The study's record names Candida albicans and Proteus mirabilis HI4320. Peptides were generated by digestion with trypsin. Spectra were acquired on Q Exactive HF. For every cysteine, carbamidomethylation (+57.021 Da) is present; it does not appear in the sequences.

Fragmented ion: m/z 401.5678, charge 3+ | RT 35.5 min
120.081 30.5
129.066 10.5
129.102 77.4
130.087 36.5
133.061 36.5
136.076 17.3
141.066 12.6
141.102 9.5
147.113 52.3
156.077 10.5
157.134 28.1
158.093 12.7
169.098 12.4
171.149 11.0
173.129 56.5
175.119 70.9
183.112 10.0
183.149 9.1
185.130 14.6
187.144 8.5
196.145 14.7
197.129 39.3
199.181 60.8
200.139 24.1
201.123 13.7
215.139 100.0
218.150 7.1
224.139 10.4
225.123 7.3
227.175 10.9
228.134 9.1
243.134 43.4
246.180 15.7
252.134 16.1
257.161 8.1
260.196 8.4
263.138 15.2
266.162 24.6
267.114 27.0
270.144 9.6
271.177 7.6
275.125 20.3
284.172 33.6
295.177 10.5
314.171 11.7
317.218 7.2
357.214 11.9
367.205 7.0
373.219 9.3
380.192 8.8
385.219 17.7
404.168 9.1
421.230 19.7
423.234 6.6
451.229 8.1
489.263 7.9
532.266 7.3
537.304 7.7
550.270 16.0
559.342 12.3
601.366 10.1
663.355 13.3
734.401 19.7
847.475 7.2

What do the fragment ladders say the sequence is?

The precursor at m/z 401.5678, charge 3+, has a neutral mass of 1201.682 Da.

The y ions, taken from the C-terminus, build up from water plus a proton (19.018):
y1 147.113: +128.095 = K
y2 284.172: +137.059 = H
y3 421.230: +137.058 = H
y4 550.270: +129.040 = E
y5 663.355: +113.085 = L/I
y6 734.401: +71.046 = A
y7 847.475: +113.074 = L/I
From the final y ion to the whole peptide (MH+): 355.21 = a gap of unknown composition

Reading, N- to C-terminus: [gap 355.21]LALEHHK (unresolved stretches are given as masses). Leu and Ile weigh the same, so both are written L.

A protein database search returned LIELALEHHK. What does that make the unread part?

- LIE: calculated 355.211, observed 355.21
The peptide's calculated mass is 1201.682 Da.

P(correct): 0.99
Fragment assignments: 129.102 (y1-H2O), 130.087 (y1-NH3), 147.113 (y1), 199.181 (a2), 227.175 (b2), 266.162 (y2-H2O), 284.172 (y2), 314.171 (internal-ELA), 380.192 (internal-LEH), 404.168 (internal-EHH), 421.230 (y3), 451.229 (internal-ALEH), 532.266 (y4-H2O), 550.270 (y4), 663.355 (y5), 734.401 (y6), 847.475 (y7)